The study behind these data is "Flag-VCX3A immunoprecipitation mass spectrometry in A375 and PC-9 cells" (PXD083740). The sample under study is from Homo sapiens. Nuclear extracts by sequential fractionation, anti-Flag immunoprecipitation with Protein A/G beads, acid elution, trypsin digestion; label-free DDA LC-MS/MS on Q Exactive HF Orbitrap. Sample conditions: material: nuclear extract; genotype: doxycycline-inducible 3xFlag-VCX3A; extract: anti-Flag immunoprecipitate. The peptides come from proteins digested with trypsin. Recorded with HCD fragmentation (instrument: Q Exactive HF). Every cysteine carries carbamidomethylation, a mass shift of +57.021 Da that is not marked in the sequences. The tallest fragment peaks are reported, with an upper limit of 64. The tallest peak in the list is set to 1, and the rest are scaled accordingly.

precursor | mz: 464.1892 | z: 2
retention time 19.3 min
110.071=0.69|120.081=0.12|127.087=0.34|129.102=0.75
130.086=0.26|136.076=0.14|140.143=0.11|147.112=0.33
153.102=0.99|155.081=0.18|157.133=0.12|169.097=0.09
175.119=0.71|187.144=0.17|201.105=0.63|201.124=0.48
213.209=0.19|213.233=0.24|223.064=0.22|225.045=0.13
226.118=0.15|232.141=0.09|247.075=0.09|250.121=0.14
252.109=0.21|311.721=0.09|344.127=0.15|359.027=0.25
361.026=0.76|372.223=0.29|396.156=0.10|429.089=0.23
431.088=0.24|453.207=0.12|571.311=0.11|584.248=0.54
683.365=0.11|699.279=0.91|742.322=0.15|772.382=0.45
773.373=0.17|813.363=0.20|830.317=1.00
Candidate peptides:
#1 PMDMYDR: 0.99
Calculated monoisotopic mass: 926.3626 Da
Assignments:
mz,ion
136.076,immonium Y
175.119,y1
201.105,a2
344.127,b3
453.207,y3
584.248,y4
699.279,y5
830.317,y6